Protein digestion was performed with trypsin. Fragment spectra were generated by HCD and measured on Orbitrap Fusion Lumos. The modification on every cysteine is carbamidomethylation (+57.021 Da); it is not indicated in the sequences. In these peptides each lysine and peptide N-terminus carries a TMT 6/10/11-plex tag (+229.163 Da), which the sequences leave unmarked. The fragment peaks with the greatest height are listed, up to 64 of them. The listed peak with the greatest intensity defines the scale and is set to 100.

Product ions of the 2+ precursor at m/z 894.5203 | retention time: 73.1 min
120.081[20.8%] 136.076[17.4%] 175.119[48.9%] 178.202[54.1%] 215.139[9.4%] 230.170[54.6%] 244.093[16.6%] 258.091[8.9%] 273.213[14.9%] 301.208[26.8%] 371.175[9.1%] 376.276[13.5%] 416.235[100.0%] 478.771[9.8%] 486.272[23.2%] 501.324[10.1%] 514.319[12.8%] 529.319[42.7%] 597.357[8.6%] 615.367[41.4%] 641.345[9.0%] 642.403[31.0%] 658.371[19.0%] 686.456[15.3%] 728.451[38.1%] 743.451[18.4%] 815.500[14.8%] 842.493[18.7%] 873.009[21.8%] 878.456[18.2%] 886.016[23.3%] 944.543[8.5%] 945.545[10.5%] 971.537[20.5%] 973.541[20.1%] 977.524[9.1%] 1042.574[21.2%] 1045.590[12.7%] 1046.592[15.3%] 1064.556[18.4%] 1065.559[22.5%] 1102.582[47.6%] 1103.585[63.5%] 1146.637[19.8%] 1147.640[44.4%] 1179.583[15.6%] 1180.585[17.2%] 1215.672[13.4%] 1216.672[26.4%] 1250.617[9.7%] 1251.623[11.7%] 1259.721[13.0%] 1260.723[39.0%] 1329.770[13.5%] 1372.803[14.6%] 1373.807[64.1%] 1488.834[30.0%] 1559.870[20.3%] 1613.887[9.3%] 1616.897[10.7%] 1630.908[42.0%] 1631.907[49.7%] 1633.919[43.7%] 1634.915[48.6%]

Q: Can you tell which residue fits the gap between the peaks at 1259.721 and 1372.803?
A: The spacing comes out at 113.082. That corresponds to leucine or isoleucine (L/I), residue mass 113.084.

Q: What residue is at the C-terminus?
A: Arginine [R].

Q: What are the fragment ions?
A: y1 +R at 175.12; y6 at 686.46; y7 +E at 815.50; y8 +E at 944.54; y9 +T at 1045.59; y10 +T at 1146.64; y11 +L at 1259.72; y12 +L at 1372.80; b1 +A at 301.21; b2 +D at 416.24; b3 +L at 529.32; b4 +L at 642.40; b5 +T at 743.45; b7 +TE at 973.54; b8 +E at 1102.58; b9 +I at 1215.67; a1 at 273.21; a3 at 501.32; a7 at 945.55; tag ion at 230.17; y9 iso1 at 1046.59; b8 iso1 at 1103.59

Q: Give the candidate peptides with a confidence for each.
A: ADLLTTEEILTLAR
ID confidence: 0.99
Next best: n/a